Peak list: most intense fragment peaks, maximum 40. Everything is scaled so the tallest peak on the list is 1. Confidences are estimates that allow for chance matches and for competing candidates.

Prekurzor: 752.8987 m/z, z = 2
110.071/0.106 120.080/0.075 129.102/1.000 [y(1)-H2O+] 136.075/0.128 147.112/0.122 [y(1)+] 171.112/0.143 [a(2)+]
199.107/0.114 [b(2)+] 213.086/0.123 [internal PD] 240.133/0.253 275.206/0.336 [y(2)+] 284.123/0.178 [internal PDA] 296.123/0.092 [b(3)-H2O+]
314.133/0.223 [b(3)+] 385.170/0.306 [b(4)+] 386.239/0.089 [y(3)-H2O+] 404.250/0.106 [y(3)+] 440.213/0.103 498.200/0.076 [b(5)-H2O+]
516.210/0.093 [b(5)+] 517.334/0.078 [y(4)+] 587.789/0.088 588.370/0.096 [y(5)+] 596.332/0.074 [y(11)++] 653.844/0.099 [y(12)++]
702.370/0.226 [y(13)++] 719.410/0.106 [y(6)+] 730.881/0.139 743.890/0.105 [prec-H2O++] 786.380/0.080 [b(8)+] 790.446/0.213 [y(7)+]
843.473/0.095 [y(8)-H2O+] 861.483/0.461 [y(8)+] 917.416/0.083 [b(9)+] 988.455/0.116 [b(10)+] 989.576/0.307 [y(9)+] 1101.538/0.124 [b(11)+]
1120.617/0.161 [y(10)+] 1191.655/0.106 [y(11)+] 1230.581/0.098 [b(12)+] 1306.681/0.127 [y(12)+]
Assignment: TPDAMKAAMALEKK
Probability: 99%
Alternative assignments: none found
Molecular formula: C64H113N17O20S2 | Theoretical neutral mass: 1503.7789 Da | Precursor mass error: +2.6 ppm | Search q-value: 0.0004 | Source protein: Ferritin light chain (FTL, P02792) | Location: 93-106 | Observed mass: 1503.783 Da

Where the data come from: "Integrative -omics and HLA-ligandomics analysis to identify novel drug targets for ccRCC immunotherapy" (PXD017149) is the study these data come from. Organism of origin: Homo sapiens. Experimental condition: material: tumor tissue; clinical group: clear cell renal cell carcinoma; extract: HLA class II peptides (Tü39 and L243 immunoprecipitation). The experiment did not involve protease digestion of the sample. MS2 spectra: HCD, acquired on LTQ Orbitrap.